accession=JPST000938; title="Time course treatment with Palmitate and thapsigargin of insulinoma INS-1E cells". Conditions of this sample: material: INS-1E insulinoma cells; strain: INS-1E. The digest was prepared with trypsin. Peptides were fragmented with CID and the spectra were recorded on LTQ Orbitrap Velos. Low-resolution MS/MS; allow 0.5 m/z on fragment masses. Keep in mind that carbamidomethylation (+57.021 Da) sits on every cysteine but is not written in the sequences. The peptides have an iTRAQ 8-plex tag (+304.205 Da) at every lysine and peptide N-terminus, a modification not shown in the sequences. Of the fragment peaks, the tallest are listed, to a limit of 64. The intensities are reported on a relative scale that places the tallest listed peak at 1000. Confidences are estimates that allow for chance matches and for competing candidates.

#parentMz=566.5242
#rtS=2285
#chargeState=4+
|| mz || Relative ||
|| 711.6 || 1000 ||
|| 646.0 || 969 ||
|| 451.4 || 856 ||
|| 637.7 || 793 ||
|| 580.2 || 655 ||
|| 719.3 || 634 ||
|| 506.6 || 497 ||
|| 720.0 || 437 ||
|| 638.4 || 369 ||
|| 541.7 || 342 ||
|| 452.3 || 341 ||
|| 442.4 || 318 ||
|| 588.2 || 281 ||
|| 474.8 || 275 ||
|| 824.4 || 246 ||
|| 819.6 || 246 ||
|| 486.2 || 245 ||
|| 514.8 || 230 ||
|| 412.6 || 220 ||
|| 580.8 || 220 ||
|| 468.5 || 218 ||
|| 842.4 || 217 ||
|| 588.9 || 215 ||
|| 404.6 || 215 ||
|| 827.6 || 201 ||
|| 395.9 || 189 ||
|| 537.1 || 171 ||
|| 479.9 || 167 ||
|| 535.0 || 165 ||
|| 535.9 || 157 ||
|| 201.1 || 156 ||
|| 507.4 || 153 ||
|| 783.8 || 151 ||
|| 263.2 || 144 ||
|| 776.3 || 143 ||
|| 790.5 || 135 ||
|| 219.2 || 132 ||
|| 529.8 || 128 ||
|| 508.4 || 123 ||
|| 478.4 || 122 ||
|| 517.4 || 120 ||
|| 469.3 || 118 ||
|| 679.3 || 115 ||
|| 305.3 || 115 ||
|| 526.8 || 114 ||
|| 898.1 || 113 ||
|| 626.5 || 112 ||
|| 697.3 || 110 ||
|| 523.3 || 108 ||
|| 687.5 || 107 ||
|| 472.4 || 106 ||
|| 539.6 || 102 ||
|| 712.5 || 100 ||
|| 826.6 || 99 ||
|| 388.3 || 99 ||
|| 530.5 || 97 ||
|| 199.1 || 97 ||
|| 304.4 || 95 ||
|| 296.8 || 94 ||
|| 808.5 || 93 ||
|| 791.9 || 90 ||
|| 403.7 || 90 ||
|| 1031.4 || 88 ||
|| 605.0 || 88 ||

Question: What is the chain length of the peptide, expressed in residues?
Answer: It has 13 residues.

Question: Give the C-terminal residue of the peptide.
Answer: Arginine, symbol R.

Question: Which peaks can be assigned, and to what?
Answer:
304.4 y2^2
442.4 y4^2
580.2 y6^2
637.7 y7^2
711.6 y8^2
474.8 y8^3
776.3 y9^2
819.6 y10^2
842.4 b5
824.4 b5-H2O
626.5 b8^2 or b3

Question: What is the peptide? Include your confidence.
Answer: M(diox)TGSEFDFEEM(ox)KR
Probability correct: 85%
Other contenders: none in contention

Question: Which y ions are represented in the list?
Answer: y2, y4, y6, y7, y8, y9 and y10.